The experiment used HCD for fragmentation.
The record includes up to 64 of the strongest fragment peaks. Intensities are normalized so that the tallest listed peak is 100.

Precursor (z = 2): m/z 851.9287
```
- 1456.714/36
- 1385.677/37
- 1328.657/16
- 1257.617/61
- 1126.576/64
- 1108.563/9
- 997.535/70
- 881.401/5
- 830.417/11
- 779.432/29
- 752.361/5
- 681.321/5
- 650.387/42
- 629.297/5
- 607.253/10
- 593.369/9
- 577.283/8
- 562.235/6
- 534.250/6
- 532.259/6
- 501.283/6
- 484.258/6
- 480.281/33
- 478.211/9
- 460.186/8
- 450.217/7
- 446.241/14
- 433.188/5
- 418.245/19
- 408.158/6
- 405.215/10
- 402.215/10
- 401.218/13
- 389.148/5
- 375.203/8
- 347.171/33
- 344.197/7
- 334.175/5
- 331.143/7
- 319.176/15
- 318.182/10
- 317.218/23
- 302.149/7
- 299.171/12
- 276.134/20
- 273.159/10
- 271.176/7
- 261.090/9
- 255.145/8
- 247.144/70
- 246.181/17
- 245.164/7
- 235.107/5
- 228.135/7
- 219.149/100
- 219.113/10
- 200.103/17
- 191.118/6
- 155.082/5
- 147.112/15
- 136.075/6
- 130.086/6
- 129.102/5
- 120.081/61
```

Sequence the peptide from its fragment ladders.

For precursor m/z 851.9287 and charge 2+: neutral mass 1701.843 Da.

y series from the C-terminal end, starting value H2O + H+ (19.018):
y1 147.112: +128.094 = K
y2 246.181: +99.069 = V
y3 317.218: +71.037 = A
y4 480.281: +163.063 = Y
y5 593.369: +113.088 = L/I
y6 650.387: +57.018 = G
y7 779.432: +129.045 = E
y9 997.535: +218.103 = a gap that may be A + F (this step gives no order)
y10 1126.576: +129.041 = E
y11 1257.617: +131.041 = M
y12 1328.657: +71.040 = A
y13 1385.677: +57.020 = G
y14 1456.714: +71.037 = A
Last y ion to whole peptide (MH+): 246.14 = a gap that may be F + V (this step gives no order)

b ladder, starting at 1.007 for a proton, read from the N-terminus:
b2 247.144: +246.137 = a gap that may be F + V (this step gives no order)
b3 318.182: +71.038 = A
b4 375.203: +57.021 = G
b5 446.241: +71.038 = A
b6 577.283: +131.042 = M

Together the steps give {246.137}AGAME{218.103}EGLYAVK, with each open stretch written as its mass. I and L are not distinguished.

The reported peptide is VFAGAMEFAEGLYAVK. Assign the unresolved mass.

246.137: VF, 246.137 by calculation
218.103: FA, 218.106 by calculation
Calculated mass 1701.844 Da; observed 1701.843 Da.

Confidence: firm
Identified fragments: [(120.081, "immonium F"), (129.102, "y1-18"), (130.086, "y1-17"), (136.075, "immonium Y"), (147.112, "y1"), (191.118, "int. FA-28"), (200.103, "int. AGA"), (219.113, "int. FA"), (219.149, "a2"), (235.107, "int. YA"), (246.181, "y2"), (247.144, "b2"), (261.090, "int. ME"), (276.134, "int. FAG"), (317.218, "y3"), (318.182, "b3"), (331.143, "int. AGAM"), (334.175, "int. GLY"), (347.171, "int. FAGA"), (375.203, "b4"), (389.148, "int. GAME"), (405.215, "int. GLYA"), (408.158, "int. MEF"), (418.245, "a5"), (446.241, "b5"), (480.281, "y4"), (577.283, "b6"), (593.369, "y5"), (650.387, "y6"), (779.432, "y7"), (997.535, "y9"), (1108.563, "y10-18"), (1126.576, "y10"), (1257.617, "y11"), (1328.657, "y12"), (1385.677, "y13"), (1456.714, "y14")]